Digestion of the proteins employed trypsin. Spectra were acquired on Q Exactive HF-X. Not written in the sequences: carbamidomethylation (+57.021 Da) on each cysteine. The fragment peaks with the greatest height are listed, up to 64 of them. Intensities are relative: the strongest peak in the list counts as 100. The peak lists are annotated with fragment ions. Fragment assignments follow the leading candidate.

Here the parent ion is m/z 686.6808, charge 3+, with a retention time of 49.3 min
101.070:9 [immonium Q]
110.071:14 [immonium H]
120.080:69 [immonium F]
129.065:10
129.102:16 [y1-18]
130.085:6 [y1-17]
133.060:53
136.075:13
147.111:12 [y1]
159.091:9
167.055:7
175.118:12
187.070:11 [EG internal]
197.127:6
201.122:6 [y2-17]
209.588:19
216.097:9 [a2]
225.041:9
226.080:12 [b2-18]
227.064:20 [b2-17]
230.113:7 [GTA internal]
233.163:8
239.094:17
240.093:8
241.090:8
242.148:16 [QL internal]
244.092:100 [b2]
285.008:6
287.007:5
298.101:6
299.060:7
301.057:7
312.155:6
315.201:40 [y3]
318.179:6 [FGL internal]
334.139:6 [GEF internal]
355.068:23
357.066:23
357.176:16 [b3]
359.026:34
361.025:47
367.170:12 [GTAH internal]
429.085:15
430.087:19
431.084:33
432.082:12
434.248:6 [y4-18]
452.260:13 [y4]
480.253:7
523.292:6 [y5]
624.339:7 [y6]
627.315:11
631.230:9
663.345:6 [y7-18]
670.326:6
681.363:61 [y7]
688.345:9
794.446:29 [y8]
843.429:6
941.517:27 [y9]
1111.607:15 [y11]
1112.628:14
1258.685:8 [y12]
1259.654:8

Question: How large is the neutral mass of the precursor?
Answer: Applying (m/z − 1.00728) × 3 yields 2057.021 Da.

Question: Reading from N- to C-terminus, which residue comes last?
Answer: Lysine (K).

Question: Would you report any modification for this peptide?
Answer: Nope.

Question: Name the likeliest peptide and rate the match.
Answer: DQLQEGEFGLFLGTAHPAK [99%]

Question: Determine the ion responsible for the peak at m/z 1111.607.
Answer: Assignment for m/z 1111.607: y11, i.e. the last 11 residues (GLFLGTAHPAK), charge 1+.